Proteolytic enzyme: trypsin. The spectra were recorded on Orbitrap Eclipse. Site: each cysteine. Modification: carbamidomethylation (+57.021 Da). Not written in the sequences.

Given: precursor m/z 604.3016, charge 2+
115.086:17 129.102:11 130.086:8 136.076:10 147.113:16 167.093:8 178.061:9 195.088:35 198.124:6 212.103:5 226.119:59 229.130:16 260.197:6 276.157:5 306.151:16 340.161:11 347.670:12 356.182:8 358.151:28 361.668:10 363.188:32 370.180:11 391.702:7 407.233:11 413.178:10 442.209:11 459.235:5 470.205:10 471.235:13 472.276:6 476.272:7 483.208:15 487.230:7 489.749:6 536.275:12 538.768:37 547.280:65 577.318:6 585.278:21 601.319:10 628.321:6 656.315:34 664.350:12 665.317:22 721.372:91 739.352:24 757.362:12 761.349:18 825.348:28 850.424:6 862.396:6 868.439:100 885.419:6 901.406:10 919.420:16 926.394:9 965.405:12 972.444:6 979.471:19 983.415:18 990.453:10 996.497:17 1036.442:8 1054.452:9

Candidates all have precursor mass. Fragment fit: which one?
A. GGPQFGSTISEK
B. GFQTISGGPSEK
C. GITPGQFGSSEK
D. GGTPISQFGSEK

A, GGPQFGSTISEK. Matched b and y ions per candidate: 13 for A, 4 for B, 3 for C and 4 for D.

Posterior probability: 0.99
Peaks accounted for: y(1)-H2O (129.102) | y(1)-NH3 (130.086) | y(1) (147.113) | int PQ-CO (198.124) | b(3) (212.103) | int PQ (226.119) | y(2) (276.157) | b(4) (340.161) | y(3) (363.188) | a(5) (459.235) | b(5)-NH3 (470.205) | y(4) (476.272) | b(5) (487.230) | y(9)-H2O++ (489.749) | y(10)-NH3++ (538.768) | y(10)++ (547.280) | y(5) (577.318) | y(6) (664.350) | y(7) (721.372) | y(8)-H2O (850.424) | y(8) (868.439) | y(9)-NH3 (979.471) | y(9) (996.497)
Probably mixed in: GHYLNATAGTCEEM[+15.9949]LK (3+), giving b(2) (195.088) | y(2) (260.197) | b(3) (358.151) | y(3) (407.233) | b(4) (471.235) | y(4) (536.275) | b(5) (585.278) | b(6) (656.315) | y(5) (665.317) | b(7) (757.362) | y(6) (825.348) | b(9) (885.419) | y(7) (926.394) | y(8) (983.415) | y(9) (1054.452)